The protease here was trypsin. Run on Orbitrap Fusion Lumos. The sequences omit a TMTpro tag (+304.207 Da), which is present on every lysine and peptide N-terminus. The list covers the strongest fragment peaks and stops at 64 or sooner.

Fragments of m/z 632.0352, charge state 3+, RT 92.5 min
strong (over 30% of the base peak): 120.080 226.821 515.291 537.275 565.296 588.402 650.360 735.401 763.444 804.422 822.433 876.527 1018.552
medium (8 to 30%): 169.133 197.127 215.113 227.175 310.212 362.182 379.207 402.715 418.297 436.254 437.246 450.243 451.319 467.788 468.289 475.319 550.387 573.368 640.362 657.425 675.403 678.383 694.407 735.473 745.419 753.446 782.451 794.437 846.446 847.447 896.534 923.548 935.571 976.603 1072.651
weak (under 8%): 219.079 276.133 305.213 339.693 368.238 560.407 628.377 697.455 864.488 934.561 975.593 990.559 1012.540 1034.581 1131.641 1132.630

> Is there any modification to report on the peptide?
No modification to report.

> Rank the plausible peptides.
MELGSPVILISAFGR 0.90

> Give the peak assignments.
120.080 is immonium F | 169.133 is internal PV-CO | 197.127 is internal PV | 215.113 is y2-NH3 | 227.175 is internal IL | 276.133 is internal AFG | 305.213 is whole tag | 310.212 is internal PVI | 362.182 is y3-NH3 | 379.207 is y3 | 436.254 is b1 | 450.243 is y4 | 537.275 is y5 | 565.296 is b2 | 650.360 is y6 | 678.383 is b3 | 735.401 is b4 | 763.444 is y7 | 794.437 is a5 | 804.422 is b5-H2O | 822.433 is b5 | 876.527 is y8 | 975.593 is y9 | 976.603 is y9 isotope | 990.559 is a7 | 1018.552 is b7 | 1072.651 is y10 | 1131.641 is b8

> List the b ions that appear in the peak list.
b1, b2, b3, b4, b5, b7 and b8.

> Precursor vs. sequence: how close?
Calculated m/z 632.0312 implies an error of +6.3 ppm.